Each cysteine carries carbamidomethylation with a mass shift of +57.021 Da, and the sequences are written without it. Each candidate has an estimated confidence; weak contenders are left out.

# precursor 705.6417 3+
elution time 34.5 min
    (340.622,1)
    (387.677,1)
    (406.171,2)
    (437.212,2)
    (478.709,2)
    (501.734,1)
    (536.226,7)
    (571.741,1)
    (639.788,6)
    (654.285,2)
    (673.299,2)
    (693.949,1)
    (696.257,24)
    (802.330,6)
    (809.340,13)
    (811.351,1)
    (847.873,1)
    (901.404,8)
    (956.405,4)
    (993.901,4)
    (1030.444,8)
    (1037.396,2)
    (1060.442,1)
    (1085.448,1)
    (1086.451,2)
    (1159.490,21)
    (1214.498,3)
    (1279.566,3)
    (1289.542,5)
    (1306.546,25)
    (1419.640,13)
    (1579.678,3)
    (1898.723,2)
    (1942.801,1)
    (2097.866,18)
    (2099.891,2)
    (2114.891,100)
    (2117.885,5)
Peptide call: KDEYHEVEEFICNSCR (prob. 99%)
Formula: C88H131N25O32S2
Theoretical neutral mass: 2113.8833 Da
Precursor mass error: +9.4 ppm
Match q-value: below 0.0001
Precursor neutral mass: 2113.903 Da
Order not fixed by the main ion series: D2-Y4, N13-R16
Explained peaks: 2114.891 p, 1306.546 b10, 696.257 y5, 1159.490 b9, 1419.640 b11, 809.340 y6, 1030.444 b8, 901.404 b7, 536.226 b4, 802.330 b6, 1289.542 b10-NH3, 956.405 y7, 993.901 y15^2+, 1579.678 b12, 1214.498 y9, 673.299 b5, 478.709 y7^2+, 1086.451 y8 iso1, 1085.448 y8, 571.741 b9-NH3^2+

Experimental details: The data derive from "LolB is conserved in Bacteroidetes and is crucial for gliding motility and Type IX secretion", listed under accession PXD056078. The sample is from Flavobacterium johnsoniae. Proteolysis was carried out with trypsin. Acquisition instrument: timsTOF Pro.